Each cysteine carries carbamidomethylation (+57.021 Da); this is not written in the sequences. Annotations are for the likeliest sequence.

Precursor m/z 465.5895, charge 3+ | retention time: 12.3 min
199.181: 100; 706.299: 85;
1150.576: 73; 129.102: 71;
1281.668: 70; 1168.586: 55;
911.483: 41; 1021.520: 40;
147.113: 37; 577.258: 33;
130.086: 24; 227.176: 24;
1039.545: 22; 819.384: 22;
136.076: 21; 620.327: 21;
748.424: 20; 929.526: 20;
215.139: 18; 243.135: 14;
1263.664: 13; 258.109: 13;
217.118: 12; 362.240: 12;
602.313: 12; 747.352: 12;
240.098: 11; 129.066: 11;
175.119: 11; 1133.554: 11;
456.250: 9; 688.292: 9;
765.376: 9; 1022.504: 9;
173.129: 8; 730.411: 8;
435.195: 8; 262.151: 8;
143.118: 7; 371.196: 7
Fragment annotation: 147.113 = y1 +K | 362.240 = y3 +SK | 620.327 = y5 +EE | 748.424 = y6 +K | 911.483 = y7 +Y | 456.250 = y7++ | 1039.545 = y8 +Q | 1168.586 = y9 +E | 1281.668 = y10 +L | 227.176 = b2 +LL | 129.102 = y1-H2O | 130.086 = y1-NH3 | 602.313 = y5-H2O | 730.411 = y6-H2O | 1150.576 = y9-H2O | 1263.664 = y10-H2O | 199.181 = a2 | 215.139 = int(LE-CO) | 240.098 = int(EQ-H2O) | 243.135 = int(LE) | 258.109 = int(EQ) | 371.196 = int(LEQ) | 136.076 = Y immonium
Proposed peptides:
#1 LLEQYKEESKK (99%)
Formula: C62H103N15O21
Monoisotopic mass: 1393.7453 Da
Error: +1.0 ppm
Cleavages seen: 8 of 10
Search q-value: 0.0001
Protein match: Heterogeneous nuclear ribonucleoprotein U (HNRNPU, Q00839)
Location: 665-675

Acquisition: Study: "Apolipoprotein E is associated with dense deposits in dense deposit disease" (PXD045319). Source organism: Homo sapiens. Sample details: material: laser-microdissected glomeruli (FFPE kidney biopsy). The protease used was trypsin.